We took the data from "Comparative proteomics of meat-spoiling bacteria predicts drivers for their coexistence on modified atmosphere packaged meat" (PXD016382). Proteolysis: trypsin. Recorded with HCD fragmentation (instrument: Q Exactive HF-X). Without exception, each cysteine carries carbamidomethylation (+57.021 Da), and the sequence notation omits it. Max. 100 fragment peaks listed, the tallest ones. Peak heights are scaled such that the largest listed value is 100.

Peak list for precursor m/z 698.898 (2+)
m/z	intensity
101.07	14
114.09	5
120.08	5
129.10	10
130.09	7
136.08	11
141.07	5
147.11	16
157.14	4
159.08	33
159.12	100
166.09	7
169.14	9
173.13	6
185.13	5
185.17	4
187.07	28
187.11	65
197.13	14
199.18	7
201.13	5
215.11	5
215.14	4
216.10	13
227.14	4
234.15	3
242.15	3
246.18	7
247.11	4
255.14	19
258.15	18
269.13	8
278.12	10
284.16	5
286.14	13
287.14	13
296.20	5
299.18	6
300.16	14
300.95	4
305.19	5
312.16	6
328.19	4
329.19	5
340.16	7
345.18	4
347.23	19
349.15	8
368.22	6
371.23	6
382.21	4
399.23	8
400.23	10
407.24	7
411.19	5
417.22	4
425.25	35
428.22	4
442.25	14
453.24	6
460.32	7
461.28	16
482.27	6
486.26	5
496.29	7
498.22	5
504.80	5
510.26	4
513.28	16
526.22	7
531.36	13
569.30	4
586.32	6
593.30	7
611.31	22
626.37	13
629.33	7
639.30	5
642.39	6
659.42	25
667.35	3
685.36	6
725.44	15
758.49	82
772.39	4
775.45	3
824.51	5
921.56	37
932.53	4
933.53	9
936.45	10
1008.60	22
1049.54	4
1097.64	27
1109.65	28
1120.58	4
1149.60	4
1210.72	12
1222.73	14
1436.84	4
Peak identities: 147.11 -> y1 | 246.18 -> y2 | 347.23 -> y3 | 460.32 -> y4 | 531.36 -> y5 | 659.42 -> y6 | 758.49 -> y7 | 1097.64 -> y10 | 1210.72 -> y11 | 187.07 -> b2 | 300.16 -> b3 | 526.22 -> b5 | 639.30 -> b6 | 129.10 -> y1-18 | 130.09 -> y1-17 | 642.39 -> y6-17 | 371.23 -> y7-17^2+ | 159.08 -> a2 | 611.31 -> a6 | 299.18 -> int. VQA | 340.16 -> int. LN[Ammonia-loss]E | 453.24 -> int. LN[Ammonia-loss]EI | 101.07 -> imm. Q
Call: DALN[Ammonia-loss]EIVQALTVK (0.70)
Measured neutral mass: 1395.781 Da